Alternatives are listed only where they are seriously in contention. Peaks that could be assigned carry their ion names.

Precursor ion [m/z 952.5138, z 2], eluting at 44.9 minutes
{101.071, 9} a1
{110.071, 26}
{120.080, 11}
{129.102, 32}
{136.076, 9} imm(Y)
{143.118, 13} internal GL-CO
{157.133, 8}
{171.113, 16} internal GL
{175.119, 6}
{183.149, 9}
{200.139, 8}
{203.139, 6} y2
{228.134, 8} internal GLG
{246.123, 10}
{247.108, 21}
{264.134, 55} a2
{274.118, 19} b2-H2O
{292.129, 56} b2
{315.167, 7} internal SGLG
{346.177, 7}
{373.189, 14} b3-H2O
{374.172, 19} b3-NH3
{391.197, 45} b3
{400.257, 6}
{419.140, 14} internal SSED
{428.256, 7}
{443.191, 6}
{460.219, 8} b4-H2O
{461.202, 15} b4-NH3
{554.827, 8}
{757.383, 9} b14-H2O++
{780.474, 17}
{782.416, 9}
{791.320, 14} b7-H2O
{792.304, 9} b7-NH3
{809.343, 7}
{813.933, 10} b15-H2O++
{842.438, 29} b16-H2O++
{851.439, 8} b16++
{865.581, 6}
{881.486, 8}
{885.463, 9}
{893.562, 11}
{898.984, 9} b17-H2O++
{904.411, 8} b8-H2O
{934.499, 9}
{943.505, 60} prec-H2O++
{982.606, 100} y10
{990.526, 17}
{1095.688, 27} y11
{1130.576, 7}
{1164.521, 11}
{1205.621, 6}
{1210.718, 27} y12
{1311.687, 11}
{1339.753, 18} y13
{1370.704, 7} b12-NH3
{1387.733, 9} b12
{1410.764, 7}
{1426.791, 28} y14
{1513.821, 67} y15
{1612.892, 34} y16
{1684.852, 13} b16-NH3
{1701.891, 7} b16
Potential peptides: {"QYVSSEDIPRVLSGLGIA": "high, 99%"}
Modifications: none | Monoisotopic mass: 1903.0051 Da | Share of listed intensity explained: 73% | Bonds covered: 9 of 17 | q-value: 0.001 | Protein's organism: Akkermansia muciniphila | Termini: one end was not made by the enzyme | Order not shown by the fragments: Q1-Y2, P9-L12, S13-G16, I17-A18

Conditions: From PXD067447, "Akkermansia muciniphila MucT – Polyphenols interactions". The biological source of the sample is Akkermansia muciniphila ATCC BAA-835. Experimental condition: strain: MucT (ATCC BAA-835); material: cells; medium: basal medium; treatment: vehicle control; time: 21 h. The proteins were cleaved with trypsin. Instrument: Orbitrap Exploris 480 (fragmentation by HCD).